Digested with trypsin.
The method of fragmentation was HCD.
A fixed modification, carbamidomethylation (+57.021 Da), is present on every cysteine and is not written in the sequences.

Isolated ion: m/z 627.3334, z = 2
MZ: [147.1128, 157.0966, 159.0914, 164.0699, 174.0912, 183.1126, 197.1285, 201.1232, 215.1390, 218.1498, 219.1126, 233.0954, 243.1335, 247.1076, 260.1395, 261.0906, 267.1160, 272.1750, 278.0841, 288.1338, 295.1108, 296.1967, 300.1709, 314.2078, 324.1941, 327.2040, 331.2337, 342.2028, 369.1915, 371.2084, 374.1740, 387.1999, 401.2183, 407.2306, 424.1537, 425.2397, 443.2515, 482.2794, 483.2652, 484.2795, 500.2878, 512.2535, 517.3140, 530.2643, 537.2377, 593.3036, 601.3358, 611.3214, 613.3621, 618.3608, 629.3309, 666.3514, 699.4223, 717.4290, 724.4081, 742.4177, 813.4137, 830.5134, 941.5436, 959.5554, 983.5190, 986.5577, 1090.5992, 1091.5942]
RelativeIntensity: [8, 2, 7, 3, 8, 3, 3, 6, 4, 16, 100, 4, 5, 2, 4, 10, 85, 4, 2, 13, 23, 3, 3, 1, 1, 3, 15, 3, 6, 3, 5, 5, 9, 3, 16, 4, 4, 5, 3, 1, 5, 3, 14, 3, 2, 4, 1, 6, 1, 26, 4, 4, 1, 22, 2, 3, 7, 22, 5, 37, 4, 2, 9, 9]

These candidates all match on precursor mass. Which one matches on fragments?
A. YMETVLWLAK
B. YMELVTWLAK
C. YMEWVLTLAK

Option B. Ion matches (b and y): 9 for A, 12 for B and 8 for C.

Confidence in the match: high
What each peak is: 147.1128 = y1 | 218.1498 = y2 | 331.2337 = y3 | 517.3140 = y4 | 618.3608 = y5 | 717.4290 = y6 | 830.5134 = y7 | 959.5554 = y8 | 1090.5992 = y9 | 295.1108 = b2 | 424.1537 = b3 | 537.2377 = b4 | 201.1232 = y2-NH3 | 314.2078 = y3-NH3 | 500.2878 = y4-NH3 | 601.3358 = y5-NH3 | 699.4223 = y6-H2O | 941.5436 = y8-H2O | 267.1160 = a2 | 215.1390 = int EL-CO | 233.0954 = int ME-CO | 243.1335 = int EL | 260.1395 = int TW-CO | 261.0906 = int ME | 272.1750 = int WL-CO | 288.1338 = int TW | 300.1709 = int WL | 324.1941 = int ELV-H2O | 342.2028 = int ELV | 369.1915 = int VTW-H2O | 371.2084 = int WLA | 374.1740 = int MEL | 387.1999 = int VTW | 401.2183 = int TWL | 443.2515 = int ELVT | 159.0914 = imm(W) | 1091.5942 = y9 isotope